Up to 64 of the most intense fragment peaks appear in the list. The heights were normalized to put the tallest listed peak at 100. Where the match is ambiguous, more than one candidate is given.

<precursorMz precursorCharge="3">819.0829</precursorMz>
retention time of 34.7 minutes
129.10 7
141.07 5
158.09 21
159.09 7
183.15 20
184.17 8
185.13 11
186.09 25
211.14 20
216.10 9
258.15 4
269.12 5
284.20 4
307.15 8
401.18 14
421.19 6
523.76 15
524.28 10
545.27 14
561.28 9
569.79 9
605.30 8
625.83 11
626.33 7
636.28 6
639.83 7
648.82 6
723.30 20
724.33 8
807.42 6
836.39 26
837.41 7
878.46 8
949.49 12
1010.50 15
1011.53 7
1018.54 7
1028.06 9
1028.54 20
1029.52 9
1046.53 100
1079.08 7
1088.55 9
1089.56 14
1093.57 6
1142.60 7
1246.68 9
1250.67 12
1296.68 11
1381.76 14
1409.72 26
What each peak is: y2 = 307.15, y3 = 421.19, y5 = 636.28, y6 = 723.30, y7 = 836.39, y8 = 949.49, y9 = 1046.53, y9^2 = 523.76, b2 = 186.09, b4 = 401.18, b9 = 1010.50, b10^2 = 569.79, b11^2 = 605.30, b12^2 = 648.82, b13 = 1409.72, y1-H2O = 129.10, y9-H2O = 1028.54, y10-NH3 = 1142.60, a2 = 158.09, LP-CO internal = 183.15, LP internal = 211.14, NT internal = 216.10
Match: NANTPDRLQQASLPLLSNTNC[Carbamidomethyl]K
Estimated confidence: secure
Chemical formula: C101H171N33O36S
Theoretical neutral mass: 2454.2285 Da
Mass error: -0.7 ppm
Intensity explained: 62%
Bonds covered: 13 of 21
Protein: Chymotrypsinogen A (P00766)
Specificity: one end was not made by the enzyme

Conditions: The sample analysed here came from Homo sapiens. The study maps phosphorylation of human DVL3 induced by eight kinases (CK1ε, NEK2, PLK1, CK2α, RIPK4, PKCδ, TTBK2, Aurora A) to link phospho-signatures to function. FLAG-DVL3 was overexpressed in HEK293T cells alone (two controls per experiment) or with one kinase in three independent experiments. Immunoprecipitated DVL3 was analysed both unenriched (site occupancy) and after TiO2 phosphopeptide enrichment. Recorded for this sample: strain: HEK293T; material: cells, anti-FLAG immunoprecipitate (DVL3 gel band); genotype: FLAG-DVL3 overexpression; treatment: CK1ε co-expression; extract: unenriched digest. The proteins had been digested by trypsin. The instrument in this experiment was LTQ Orbitrap Elite; ions were fragmented by HCD.